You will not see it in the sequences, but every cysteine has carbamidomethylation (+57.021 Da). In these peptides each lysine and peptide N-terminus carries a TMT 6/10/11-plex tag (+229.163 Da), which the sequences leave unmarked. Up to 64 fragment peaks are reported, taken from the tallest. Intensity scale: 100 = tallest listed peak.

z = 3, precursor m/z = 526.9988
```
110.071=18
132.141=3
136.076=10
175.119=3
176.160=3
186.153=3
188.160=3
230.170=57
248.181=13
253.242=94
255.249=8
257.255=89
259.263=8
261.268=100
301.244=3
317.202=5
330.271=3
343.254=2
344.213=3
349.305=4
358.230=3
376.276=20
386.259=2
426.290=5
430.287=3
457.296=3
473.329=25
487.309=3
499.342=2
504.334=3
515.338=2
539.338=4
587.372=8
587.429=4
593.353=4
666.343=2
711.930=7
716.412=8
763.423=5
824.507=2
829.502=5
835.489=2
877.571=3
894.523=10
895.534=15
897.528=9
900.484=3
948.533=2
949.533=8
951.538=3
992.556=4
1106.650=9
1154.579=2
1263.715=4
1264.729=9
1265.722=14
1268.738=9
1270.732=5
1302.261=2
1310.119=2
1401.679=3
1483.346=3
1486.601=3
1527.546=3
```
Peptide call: KYIENPK
Certainty: 90%
Modifications: only the fixed ones; Calculated monoisotopic mass: 1577.9750 Da; Cleavages seen: 6 of 6; Protein: Dynein heavy chain, axonemal (MGAL_10B071738, A0A8B6E1I1); Position in protein: 2866-2872; Organism: Mytilus galloprovincialis
Interpreted peaks:
m/z 376.276: y1
m/z 473.329: y2
m/z 587.372: y3
m/z 716.412: y4
m/z 829.502: y5
m/z 992.556: y6
m/z 587.429: b1
m/z 1106.650: b5
m/z 593.353: b6-H2O^2
m/z 136.076: imm Y
m/z 230.170: tag ion

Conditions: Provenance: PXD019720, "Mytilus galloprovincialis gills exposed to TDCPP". Sample from Mytilus galloprovincialis. Conditions of this sample: run type: fraction series; material: gills; mixed conditions: control, solvent control (acetone) and TDCPP 10 µg/L at 7 and 28 days; extract: high pH reversed-phase peptide fraction; fraction: fraction 6. Digestion protease: trypsin. Acquisition instrument: LTQ Orbitrap Elite.